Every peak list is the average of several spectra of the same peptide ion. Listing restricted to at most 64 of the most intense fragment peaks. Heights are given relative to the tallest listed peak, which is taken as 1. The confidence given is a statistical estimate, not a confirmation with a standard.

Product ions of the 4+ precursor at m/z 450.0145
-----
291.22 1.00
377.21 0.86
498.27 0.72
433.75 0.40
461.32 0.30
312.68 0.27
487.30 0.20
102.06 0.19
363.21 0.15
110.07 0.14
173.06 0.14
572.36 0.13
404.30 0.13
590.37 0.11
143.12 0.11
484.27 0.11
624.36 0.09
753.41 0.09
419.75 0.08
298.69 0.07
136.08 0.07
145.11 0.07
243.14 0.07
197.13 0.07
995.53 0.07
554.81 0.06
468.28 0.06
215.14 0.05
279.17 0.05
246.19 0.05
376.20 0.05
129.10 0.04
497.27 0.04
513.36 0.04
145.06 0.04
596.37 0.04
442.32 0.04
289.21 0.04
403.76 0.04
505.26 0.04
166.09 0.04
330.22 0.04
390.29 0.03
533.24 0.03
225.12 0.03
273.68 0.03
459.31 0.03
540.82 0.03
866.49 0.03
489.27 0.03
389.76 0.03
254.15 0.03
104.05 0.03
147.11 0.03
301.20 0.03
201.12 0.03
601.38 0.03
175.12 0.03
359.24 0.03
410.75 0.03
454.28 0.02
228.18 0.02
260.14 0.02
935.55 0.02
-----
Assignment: [iTRAQ4plex]-TLQHELEIVEGIK[iTRAQ4plex] 0.99
Mods: an iTRAQ 4-plex tag on the N-terminus and an iTRAQ 4-plex tag on K13
Cleavages seen: 11 of 12
Residues the ladder does not order: T1-L2
Explained peaks:
-----
291.22 1.00 = y1
377.21 0.86 = b5++
498.27 0.72 = b7++
433.75 0.40 = b6++
461.32 0.30 = y3
312.68 0.27 = b4++
487.30 0.20 = b3
102.06 0.19 = imm. E
363.21 0.15 = ?
110.07 0.14 = imm. H
173.06 0.14 = ?
572.36 0.13 = y4-H2O
404.30 0.13 = y2
590.37 0.11 = y4
143.12 0.11 = ?
484.27 0.11 = ?
624.36 0.09 = b4
753.41 0.09 = b5
419.75 0.08 = ?
298.69 0.07 = ?
136.08 0.07 = ?
145.11 0.07 = tag ion
243.14 0.07 = int. EL
197.13 0.07 = ?
995.53 0.07 = b7
554.81 0.06 = b8++
468.28 0.06 = ?
215.14 0.05 = int. EL-CO
279.17 0.05 = ?
246.19 0.05 = ?
376.20 0.05 = ?
129.10 0.04 = ?
497.27 0.04 = ?
513.36 0.04 = ?
145.06 0.04 = ?
596.37 0.04 = a4
442.32 0.04 = ?
289.21 0.04 = ?
403.76 0.04 = ?
505.26 0.04 = ?
166.09 0.04 = ?
330.22 0.04 = ?
390.29 0.03 = ?
533.24 0.03 = ?
225.12 0.03 = int. EL-H2O
273.68 0.03 = ?
459.31 0.03 = a3
540.82 0.03 = ?
866.49 0.03 = b6
489.27 0.03 = b7-H2O++
389.76 0.03 = ?
254.15 0.03 = ?
104.05 0.03 = ?
147.11 0.03 = ?
301.20 0.03 = ?
201.12 0.03 = ?
601.38 0.03 = ?
175.12 0.03 = ?
359.24 0.03 = b2
410.75 0.03 = ?
454.28 0.02 = ?
228.18 0.02 = ?
260.14 0.02 = ?
935.55 0.02 = ?
-----

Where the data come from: The sample comes from Plasmodium falciparum. Peptides were fragmented with HCD.